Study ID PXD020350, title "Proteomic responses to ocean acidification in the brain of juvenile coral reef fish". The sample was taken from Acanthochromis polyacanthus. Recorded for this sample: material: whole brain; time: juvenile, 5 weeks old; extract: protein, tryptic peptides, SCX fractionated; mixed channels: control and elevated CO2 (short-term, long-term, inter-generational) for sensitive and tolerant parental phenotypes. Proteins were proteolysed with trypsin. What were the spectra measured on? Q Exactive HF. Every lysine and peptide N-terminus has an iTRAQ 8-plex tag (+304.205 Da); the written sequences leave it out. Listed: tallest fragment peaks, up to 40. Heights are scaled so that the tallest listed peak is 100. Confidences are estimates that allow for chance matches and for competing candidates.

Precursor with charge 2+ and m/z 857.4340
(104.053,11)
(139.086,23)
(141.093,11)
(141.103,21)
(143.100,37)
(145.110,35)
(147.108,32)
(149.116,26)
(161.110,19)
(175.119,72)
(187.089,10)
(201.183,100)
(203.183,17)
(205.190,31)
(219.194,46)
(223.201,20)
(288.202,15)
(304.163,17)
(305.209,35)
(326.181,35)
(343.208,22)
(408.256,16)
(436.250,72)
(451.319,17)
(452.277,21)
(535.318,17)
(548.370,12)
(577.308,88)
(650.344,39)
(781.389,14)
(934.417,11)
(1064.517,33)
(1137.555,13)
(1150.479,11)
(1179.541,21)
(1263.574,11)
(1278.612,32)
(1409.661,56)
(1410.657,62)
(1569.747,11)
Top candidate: MVDMLQDSFPAR - 0.99
Elemental formula: C67[13C]7H120N19[15N]O22S2
Share of listed intensity explained: 44%
Bond coverage: 7 of 11
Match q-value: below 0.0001
Observed mass: 1712.853 Da
Order not fixed by the main ion series: L5-D7, S8-F9, P10-A11
Ion assignments:
(104.053,11) Imm-M
(139.086,23) unknown
(141.093,11) unknown
(141.103,21) unknown
(143.100,37) unknown
(145.110,35) unknown
(147.108,32) unknown
(149.116,26) unknown
(161.110,19) unknown
(175.119,72) y1
(187.089,10) unknown
(201.183,100) unknown
(203.183,17) unknown
(205.190,31) unknown
(219.194,46) unknown
(223.201,20) unknown
(288.202,15) unknown
(304.163,17) unknown
(305.209,35) cleaved tag
(326.181,35) y3-17
(343.208,22) y3
(408.256,16) a1
(436.250,72) b1
(451.319,17) unknown
(452.277,21) unknown
(535.318,17) b2
(548.370,12) unknown
(577.308,88) y5
(650.344,39) b3
(781.389,14) b4
(934.417,11) unknown
(1064.517,33) y9
(1137.555,13) b7
(1150.479,11) unknown
(1179.541,21) y10
(1263.574,11) unknown
(1278.612,32) y11
(1409.661,56) unknown
(1410.657,62) unknown
(1569.747,11) unknown